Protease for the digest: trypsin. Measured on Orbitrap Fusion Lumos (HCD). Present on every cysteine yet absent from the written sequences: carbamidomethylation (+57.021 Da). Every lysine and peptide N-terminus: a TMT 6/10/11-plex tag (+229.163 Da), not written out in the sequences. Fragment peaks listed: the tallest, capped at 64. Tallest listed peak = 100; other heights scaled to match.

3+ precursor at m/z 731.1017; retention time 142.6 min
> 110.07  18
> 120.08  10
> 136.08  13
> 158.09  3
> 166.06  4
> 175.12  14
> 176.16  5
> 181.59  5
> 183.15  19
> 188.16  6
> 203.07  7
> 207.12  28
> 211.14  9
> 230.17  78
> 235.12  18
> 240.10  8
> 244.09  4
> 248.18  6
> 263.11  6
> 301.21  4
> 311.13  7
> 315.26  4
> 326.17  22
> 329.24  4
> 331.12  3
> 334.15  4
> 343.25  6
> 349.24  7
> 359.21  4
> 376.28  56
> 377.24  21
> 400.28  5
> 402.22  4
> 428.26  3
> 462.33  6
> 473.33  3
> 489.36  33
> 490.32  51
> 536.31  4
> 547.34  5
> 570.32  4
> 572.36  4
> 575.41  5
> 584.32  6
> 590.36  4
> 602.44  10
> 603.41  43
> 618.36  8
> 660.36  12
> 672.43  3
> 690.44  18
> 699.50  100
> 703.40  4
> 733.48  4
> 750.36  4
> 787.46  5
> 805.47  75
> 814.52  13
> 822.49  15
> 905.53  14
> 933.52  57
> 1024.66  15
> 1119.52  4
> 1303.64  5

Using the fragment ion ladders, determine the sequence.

Precursor record: m/z 731.1017 | charge 3+ | neutral mass 2190.283 Da.

The y series goes from the C-terminus, and its starting value is water plus a proton (19.018):
y1 376.28: +357.26 = K(+229.16)
y2 489.36: +113.08 = L/I
y3 602.44: +113.08 = L/I
y4 699.50: +97.06 = P
y5 814.52: +115.02 = D
y7 1024.66: +210.14 = a gap consistent with L/I + P
From the final y ion to the whole peptide (MH+): 1166.63 = a gap of unknown composition

Start at 1.007 (a proton) and follow the b series from the N-terminus:
b1 377.24: +376.23 = F with the terminal +229.16
b2 490.32: +113.08 = L/I
b3 603.41: +113.09 = L/I
b4 690.44: +87.03 = S
b5 805.47: +115.03 = D
b6 933.52: +128.05 = Q

The complement of y 1024.66 lies 234.12 from b 933.52: a gap consistent with A + Y, or F + S, or H + P

Result: FLLSDQ[234.12][210.14]DPLLK, incomplete where a mass is shown. Mass does not tell L from I, so L stands for either.

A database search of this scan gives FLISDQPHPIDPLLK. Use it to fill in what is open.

PH accounts for the 234.12 gap (calc. 234.112).
PI accounts for the 210.14 gap (calc. 210.137).
Calculated mass 2190.282 Da; observed 2190.283 Da.

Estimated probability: 99%
Labelled peaks: 110.07: Imm-H, 120.08: Imm-F, 183.15: internal-PI-28, 203.07: internal-SD, 207.12: internal-PH-28, 211.14: internal-PI, 230.17: intact tag, 235.12: internal-PH, 244.09: internal-DQ, 326.17: internal-PID, 331.12: internal-SDQ, 349.24: a1, 376.28: y1, 377.24: b1, 462.33: a2, 489.36: y2, 490.32: b2, 536.31: internal-PIDPL, 572.36: y8-18^2, 575.41: a3, 584.32: b8^2, 602.44: y3, 603.41: b3, 672.43: b4-18, 690.44: b4, 699.50: y4, 787.46: b5-18, 805.47: b5, 814.52: y5, 905.53: a6, 933.52: b6, 1024.66: y7